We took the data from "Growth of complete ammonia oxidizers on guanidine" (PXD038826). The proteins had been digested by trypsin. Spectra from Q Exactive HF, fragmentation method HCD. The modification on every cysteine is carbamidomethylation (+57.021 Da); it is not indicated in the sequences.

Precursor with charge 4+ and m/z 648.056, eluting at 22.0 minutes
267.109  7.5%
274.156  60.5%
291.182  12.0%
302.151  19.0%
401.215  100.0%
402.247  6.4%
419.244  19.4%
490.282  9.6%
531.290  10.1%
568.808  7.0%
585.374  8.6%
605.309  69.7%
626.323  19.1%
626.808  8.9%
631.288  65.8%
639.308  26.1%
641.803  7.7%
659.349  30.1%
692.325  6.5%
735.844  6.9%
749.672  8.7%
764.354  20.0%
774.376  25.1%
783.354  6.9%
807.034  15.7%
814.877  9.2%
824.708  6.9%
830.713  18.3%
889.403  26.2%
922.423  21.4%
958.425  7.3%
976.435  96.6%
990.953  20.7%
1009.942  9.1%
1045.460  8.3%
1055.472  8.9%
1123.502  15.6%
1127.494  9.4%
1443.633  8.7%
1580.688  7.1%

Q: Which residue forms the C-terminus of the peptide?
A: Arginine, symbol R.

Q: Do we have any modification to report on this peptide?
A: None.

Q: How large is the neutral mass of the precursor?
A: Neutral mass = 4 × (m/z − 1.00728) = 2588.195 Da.

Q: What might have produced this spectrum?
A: VAATHEHGGTTGSTGWGYRFDPER, 99%

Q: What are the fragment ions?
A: 401.215 -> y3, 641.803 -> y10^2+, 692.325 -> y11^2+, 735.844 -> y12^2+, 749.672 -> y20^3+, 764.354 -> y13^2+, 783.354 -> y21^3+, 807.034 -> y22^3+, 814.877 -> y14^2+, 830.713 -> y23^3+, 922.423 -> y17^2+, 990.953 -> y18^2+, 1055.472 -> y19^2+

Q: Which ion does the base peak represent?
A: At m/z 401.215 the ion is y3, which denotes the last 3 residues (PER), charge 1+.

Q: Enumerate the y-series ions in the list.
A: y3, y10, y11, y12, y13, y14, y17, y18, y19, y20, y21, y22 and y23.

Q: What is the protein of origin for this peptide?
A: phenylalanine--tRNA ligase (pheS, A0A0S4KSV1), residues 330 to 353.